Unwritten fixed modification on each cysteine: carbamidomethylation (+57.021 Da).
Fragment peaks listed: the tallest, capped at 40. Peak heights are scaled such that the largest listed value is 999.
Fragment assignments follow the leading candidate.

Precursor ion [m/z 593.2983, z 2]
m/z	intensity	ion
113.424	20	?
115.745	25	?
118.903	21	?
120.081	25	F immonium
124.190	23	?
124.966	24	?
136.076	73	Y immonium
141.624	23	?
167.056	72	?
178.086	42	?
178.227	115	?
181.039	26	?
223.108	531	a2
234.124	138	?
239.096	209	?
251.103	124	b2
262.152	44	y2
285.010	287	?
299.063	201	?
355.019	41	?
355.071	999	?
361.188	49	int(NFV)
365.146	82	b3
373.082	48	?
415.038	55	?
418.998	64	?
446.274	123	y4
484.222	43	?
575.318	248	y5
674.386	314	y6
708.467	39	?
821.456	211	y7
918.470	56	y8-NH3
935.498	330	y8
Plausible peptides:
- SYNFVEALSR (99%)
Mods: none
Monoisotopic mass: 1184.5826 Da
Protein match: Dynein heavy chain, putative (PBANKA_0214000, A0A509ADV1)
Residues: 441-450
Taxon: Plasmodium berghei
Precursor neutral mass: 1184.582 Da
Stretches of unproven order: S1-Y2, A7-L8, S9-R10

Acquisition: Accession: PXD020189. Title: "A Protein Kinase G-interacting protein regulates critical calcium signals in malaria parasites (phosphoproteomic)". This one is from Plasmodium berghei ANKA. The study examines how the cGMP-dependent protein kinase PKG controls calcium signals in malaria parasites through its partner protein ICM1. Phosphoproteomic analysis in Plasmodium berghei gametocytes maps a densely phosphorylated ICM1 region whose phosphorylation depends on PKG activity. Sample conditions: strain: ANKA. The protease here was trypsin. What were the spectra measured on? Orbitrap Fusion Lumos.